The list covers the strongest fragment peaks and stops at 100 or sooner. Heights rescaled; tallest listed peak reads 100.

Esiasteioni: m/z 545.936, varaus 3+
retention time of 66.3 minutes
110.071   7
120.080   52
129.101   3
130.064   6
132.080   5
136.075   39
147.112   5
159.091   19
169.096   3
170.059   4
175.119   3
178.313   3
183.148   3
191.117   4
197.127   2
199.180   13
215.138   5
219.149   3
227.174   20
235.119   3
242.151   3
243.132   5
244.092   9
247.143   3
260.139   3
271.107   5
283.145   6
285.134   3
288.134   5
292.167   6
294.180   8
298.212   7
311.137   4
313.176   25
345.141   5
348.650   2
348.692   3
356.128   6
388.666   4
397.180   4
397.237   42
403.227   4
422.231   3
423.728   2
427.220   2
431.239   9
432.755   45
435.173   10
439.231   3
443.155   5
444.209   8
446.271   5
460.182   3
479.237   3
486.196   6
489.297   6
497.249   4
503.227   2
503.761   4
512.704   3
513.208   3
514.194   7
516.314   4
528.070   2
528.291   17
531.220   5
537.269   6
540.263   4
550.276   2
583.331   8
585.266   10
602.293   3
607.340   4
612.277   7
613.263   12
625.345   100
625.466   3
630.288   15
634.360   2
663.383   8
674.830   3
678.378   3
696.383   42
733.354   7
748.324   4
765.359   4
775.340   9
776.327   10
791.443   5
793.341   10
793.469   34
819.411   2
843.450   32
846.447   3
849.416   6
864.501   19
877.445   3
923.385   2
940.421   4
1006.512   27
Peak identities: 147.112 -> y1 +K, 294.180 -> y2 +F, 431.239 -> y3 +H, 528.291 -> y4 +P, 625.345 -> y5 +P, 313.176 -> y5²⁺, 696.383 -> y6 +A, 348.692 -> y6²⁺, 843.450 -> y7 +F, 422.231 -> y7²⁺, 1006.512 -> y8 +Y, 503.761 -> y8²⁺, 674.830 -> y12²⁺, 288.134 -> b2 +WT, 460.182 -> b4 +GD, 531.220 -> b5 +A, 630.288 -> b6 +V, 793.341 -> b7 +Y, 940.421 -> b8 +F, 129.101 -> y1-H2O, 513.208 -> b5-H2O, 612.277 -> b6-H2O, 775.340 -> b7-H2O, 260.139 -> a2, 503.227 -> a5, 602.293 -> a6, 765.359 -> a7, 540.263 -> precursor-NH3³⁺, 169.096 -> internal-AP, 235.119 -> internal-PH, 244.092 -> internal-GDA, 283.145 -> internal-YF-CO, 285.134 -> internal-HF, 311.137 -> internal-YF, 345.141 -> internal-TGDA, 479.237 -> internal-PPHF, 110.071 -> immonium H, 120.080 -> immonium F, 136.075 -> immonium Y, 159.091 -> immonium W
Call: WTGDAVYFAPPHFK
How sure: near certain
Monoisotopic mass: 1634.7882 Da
Matched intensity: 55%
Cleavages seen: 11 of 13
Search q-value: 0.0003
Protein: Proteophosphoglycan ppg4 (FGENESH: predicted gene_2.508, A0A0K3C9B8)
Species: Rhodotorula toruloides
Precursor neutral mass: 1634.786 Da
Order not fixed by the main ion series: W1-T2, G3-D4

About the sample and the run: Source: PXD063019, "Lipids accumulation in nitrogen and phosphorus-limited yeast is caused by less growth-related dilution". The study's record names Yarrowia lipolytica and Rhodotorula toruloides. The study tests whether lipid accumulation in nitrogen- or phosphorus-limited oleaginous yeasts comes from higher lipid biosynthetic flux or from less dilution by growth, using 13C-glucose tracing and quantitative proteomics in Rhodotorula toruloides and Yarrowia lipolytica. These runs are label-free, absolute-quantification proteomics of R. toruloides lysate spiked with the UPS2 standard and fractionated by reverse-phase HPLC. Sample details: strain: IFO0880; material: cells; method: label-free data-dependent acquisition, Orbitrap Fusion Lumos. The digest was prepared with trypsin. Method used for fragmentation: HCD.